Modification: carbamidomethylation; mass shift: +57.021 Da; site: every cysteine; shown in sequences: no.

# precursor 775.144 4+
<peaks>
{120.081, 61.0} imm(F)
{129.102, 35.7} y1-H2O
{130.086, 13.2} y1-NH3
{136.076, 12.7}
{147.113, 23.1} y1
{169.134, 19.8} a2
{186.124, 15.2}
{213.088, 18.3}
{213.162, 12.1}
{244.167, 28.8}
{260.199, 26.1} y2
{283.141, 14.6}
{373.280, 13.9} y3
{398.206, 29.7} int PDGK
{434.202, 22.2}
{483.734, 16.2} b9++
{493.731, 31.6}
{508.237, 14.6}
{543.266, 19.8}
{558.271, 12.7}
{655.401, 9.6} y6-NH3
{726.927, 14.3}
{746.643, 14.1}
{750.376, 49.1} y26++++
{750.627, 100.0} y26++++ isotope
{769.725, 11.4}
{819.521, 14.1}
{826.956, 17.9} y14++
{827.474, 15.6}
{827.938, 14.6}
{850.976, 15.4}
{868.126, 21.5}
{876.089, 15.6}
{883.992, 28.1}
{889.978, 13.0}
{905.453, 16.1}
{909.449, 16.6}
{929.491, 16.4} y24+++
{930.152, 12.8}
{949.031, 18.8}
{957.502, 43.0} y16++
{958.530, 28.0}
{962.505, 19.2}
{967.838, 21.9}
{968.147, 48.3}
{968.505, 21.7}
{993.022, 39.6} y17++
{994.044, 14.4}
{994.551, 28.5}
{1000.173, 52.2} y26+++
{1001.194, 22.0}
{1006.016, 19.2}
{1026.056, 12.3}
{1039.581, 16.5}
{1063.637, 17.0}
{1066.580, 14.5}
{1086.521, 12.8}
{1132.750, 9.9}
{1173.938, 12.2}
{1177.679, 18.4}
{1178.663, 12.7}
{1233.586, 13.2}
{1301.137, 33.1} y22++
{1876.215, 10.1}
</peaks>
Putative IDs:
#1 VPDGKPENEFAFNAEFKDKDFAIDIIK (90%)
Calculated mass: 3096.5444 Da
Intensity explained: 42%
Cleavages seen: 10 of 26
Species: Homo sapiens

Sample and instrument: Derived from Homo sapiens. enzyme=trypsin. Fragment ions were generated by HCD.